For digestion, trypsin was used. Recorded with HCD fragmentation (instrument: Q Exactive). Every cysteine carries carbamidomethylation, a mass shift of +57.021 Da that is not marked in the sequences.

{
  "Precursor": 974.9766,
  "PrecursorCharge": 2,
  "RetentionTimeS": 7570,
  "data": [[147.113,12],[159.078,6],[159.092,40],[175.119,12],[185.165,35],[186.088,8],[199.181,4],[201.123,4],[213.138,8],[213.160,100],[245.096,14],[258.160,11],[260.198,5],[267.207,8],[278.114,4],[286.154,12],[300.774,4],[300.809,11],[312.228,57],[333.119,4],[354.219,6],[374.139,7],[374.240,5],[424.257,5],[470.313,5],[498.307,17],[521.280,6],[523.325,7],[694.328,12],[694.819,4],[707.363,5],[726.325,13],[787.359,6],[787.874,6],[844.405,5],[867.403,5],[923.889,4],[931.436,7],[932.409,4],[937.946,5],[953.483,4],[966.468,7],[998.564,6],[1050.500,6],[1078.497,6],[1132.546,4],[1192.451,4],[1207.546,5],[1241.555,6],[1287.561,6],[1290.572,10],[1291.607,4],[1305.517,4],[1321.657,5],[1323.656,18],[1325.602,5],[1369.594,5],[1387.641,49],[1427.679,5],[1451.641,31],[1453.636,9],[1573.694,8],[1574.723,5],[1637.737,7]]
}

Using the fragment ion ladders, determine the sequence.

Converting the precursor at m/z 974.9766 (2+) to neutral mass gives 1947.939 Da.

y ions read from the C-terminal end; the starting point is water plus a proton (19.018):
y1 147.113: +128.095 = K
y2 260.198: +113.085 = L/I
y3 374.240: +114.042 = N
y4 521.280: +147.040 = M(+15.99)
y5 707.363: +186.083 = W
y6 844.405: +137.042 = H
y7 931.436: +87.031 = S
y8 1078.497: +147.061 = F
y9 1207.546: +129.049 = E
y11 1451.641: +244.095 = perhaps M(+15.99) + P (order unknown)
y12 1637.737: +186.096 = W
How far from the last y ion to MH+? 311.21 = an unassigned stretch

b-ion ladder, read starting at the N-terminus, from a single proton (1.007):
b2 213.160: +212.153 = perhaps L/I + V (order unknown)
b3 312.228: +99.068 = V
b4 498.307: +186.079 = W

From these steps alone: [gap 212.153]VW[gap 244.095]EFSHWM[Oxidation]NLK. Leu and Ile weigh the same, so both are written L.

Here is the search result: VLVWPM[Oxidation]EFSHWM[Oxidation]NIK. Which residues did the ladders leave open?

212.153: VL, 212.152 by calculation
244.095: PM[Oxidation], 244.088 by calculation
The whole peptide comes to 1947.938 Da, against 1947.939 measured.

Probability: 0.95
Marked peaks:
147.113  y1
159.092  W immonium
185.165  a2
213.160  b2
245.096  int. PM[Oxidation]
258.160  int. VW-CO
260.198  y2
286.154  int. VW
312.228  b3
374.139  int. PM[Oxidation]E
374.240  y3
470.313  a4
498.307  b4
521.280  y4
694.328  y11-CH4SO(2+)
707.363  y5
726.325  y11(2+)
844.405  y6
931.436  y7
966.468  precursor-NH3(2+)
1078.497  y8
1207.546  y9
1387.641  y11-CH4SO
1451.641  y11
1637.737  y12